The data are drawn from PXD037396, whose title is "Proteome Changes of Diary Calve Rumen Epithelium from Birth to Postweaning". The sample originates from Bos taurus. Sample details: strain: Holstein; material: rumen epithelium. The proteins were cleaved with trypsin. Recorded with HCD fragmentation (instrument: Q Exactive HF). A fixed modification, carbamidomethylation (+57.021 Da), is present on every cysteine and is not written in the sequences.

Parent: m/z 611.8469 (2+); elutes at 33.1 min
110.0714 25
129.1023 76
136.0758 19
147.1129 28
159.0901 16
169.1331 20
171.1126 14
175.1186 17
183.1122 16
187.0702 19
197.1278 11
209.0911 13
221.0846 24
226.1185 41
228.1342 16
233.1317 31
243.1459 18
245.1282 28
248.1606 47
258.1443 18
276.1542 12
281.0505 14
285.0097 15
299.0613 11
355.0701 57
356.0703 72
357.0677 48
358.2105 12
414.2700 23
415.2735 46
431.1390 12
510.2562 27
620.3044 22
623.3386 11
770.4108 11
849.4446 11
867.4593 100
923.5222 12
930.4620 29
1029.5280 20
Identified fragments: 867.4593 = y7, 129.1023 = y1-18, 248.1606 = y2, 147.1129 = y1, 510.2562 = y4, 620.3044 = internal PFIFD, 228.1342 = b2, 358.2105 = internal PFI, 849.4446 = y7-18, 623.3386 = y5, 770.4108 = y6
Best candidate: LNKPFIFDTK
Confidence: 99%
Modifications: none; Precursor mass error: +2.9 ppm; Matched intensity: 34%; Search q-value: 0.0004; From protein: Calnexin (CANX, A7Z066); Species: Bos taurus; Observed mass: 1221.679 Da; Order not fixed by the main ion series: L1-N2, F7-D8